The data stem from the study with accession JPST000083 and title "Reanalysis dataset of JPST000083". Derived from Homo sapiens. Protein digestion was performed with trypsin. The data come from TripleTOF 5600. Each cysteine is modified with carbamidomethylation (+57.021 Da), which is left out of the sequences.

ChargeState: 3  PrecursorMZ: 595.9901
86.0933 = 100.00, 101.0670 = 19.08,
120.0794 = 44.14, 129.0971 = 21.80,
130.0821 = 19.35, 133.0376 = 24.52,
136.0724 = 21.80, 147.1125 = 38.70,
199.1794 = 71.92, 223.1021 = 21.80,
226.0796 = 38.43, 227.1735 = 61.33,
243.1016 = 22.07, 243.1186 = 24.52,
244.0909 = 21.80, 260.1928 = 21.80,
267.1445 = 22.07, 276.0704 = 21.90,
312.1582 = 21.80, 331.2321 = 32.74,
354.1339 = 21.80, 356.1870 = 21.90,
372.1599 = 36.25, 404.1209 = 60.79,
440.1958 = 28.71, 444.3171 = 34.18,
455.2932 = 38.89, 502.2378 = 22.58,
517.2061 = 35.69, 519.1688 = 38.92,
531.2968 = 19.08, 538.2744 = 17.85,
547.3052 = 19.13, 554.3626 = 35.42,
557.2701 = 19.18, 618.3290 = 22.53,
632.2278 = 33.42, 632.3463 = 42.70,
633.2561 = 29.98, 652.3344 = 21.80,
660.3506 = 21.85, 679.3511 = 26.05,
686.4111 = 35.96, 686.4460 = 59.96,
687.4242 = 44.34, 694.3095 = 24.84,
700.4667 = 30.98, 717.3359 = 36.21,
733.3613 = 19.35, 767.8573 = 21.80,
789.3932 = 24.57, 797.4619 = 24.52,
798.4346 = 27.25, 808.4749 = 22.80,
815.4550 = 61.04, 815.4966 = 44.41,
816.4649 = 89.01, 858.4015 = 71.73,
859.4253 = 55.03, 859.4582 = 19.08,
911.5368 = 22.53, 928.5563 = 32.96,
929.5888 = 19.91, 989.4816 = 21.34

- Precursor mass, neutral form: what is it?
  By the relation M = (m/z − 1.00728) × 3, M is 1784.948 Da.

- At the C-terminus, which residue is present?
  Lysine, symbol K.

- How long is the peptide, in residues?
  It contains 15 residues.

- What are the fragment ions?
  * 147.1125 = y1 +K
* 260.1928 = y2 +I
* 331.2321 = y3 +A
* 444.3171 = y4 +L
* 686.4111 = y6 +NQ
* 815.4550 = y7 +E
* 928.5563 = y8 +I
* 227.1735 = b2 +LL
* 455.2932 = b4 +LD
* 858.4015 = b7 +CQD
* 797.4619 = y7-H2O
* 798.4346 = y7-NH3
* 911.5368 = y8-NH3
* 199.1794 = a2
* 404.1209 = int. DCQ
* 517.2061 = int. LDCQ

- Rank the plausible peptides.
  LLLDCQDIENQLAIK (99%)

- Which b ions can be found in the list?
  b2, b4 and b7.